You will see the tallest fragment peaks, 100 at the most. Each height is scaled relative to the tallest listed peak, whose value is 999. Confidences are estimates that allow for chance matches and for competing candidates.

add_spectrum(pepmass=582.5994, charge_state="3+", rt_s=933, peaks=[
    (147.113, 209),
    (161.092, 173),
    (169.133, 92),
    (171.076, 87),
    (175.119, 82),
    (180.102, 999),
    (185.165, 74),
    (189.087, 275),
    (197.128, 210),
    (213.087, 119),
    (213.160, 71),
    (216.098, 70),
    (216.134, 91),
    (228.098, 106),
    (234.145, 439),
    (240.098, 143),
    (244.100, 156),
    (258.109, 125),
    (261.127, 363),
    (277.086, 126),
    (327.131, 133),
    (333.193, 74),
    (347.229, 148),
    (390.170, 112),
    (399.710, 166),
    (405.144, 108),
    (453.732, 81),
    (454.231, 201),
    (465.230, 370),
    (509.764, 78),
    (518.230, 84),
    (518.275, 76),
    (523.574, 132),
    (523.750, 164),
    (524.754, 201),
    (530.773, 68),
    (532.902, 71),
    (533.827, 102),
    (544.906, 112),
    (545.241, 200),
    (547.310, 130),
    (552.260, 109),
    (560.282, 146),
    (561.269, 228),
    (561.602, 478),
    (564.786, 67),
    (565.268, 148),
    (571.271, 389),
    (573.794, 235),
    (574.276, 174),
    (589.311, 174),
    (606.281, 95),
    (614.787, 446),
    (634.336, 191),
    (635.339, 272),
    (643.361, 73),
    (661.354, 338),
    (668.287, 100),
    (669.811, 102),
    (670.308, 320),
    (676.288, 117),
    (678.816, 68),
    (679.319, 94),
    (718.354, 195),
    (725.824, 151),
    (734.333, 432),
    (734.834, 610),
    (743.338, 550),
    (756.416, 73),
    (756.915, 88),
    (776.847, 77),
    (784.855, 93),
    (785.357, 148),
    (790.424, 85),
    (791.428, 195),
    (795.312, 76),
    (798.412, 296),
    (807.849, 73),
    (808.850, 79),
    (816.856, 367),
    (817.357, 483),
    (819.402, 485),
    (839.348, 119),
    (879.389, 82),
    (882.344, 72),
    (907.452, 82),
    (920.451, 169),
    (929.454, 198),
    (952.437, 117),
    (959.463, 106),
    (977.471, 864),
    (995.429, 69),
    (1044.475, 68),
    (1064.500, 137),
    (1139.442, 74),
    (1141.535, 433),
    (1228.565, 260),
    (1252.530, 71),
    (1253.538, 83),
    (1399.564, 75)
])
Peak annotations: 734.834 is y13-H2O^2+ M+1; 743.338 is y13^2+; 817.357 is y14^2+ M+1; 614.787 is y11^2+; 234.145 is y2; 1141.535 is y10; 734.333 is y13-H2O^2+; 571.271 is y10^2+; 465.230 is y8^2+; 816.856 is y14^2+; 261.127 is b2; 661.354 is y6; 670.308 is y12-NH3^2+; 798.412 is y7; 1228.565 is y11; 561.269 is p-CH4SO^3+; 197.128 is b2-CH4SO; 147.113 is y1; 454.231 is b4-CH4SO; 545.241 is y14^3+ M+1; 929.454 is y8; 399.710 is y7^2+; 785.357 is y14-CH4SO^2+ M+1; 347.229 is y3; 547.310 is y5; 544.906 is y14^3+; 390.170 is b3; 405.144 is int M(ox)EQ; 669.811 is y12-H2O^2+; 679.319 is y12^2+ M+1; 784.855 is y14-CH4SO^2+; 216.134 is y2-H2O; 518.230 is b4; 1399.564 is b12; 807.849 is y14-H2O^2+; 678.816 is y12^2+; 1044.475 is y9
Top hit: IM(ox)EQSPDMHNAEISK
Certainty: 99%
Modifications: oxidation on M2
Theoretical neutral mass: 1744.7760 Da
Intensity explained: 48%
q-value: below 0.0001
Residues whose order the peaks leave open: A11-E12

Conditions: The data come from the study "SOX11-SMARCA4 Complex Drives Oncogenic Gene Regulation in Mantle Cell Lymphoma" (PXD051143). Taxonomy: Homo sapiens. Recorded for this sample: strain: JVM2; material: nuclear protein extract; genotype: BioID2-SOX11 fusion; treatment: doxycycline 0.1 ug/mL and biotin 50 uM; time: 24 h; extract: streptavidin pull-down of biotinylated proteins. The proteins underwent trypsin digestion. Setup: Orbitrap Fusion Lumos, HCD.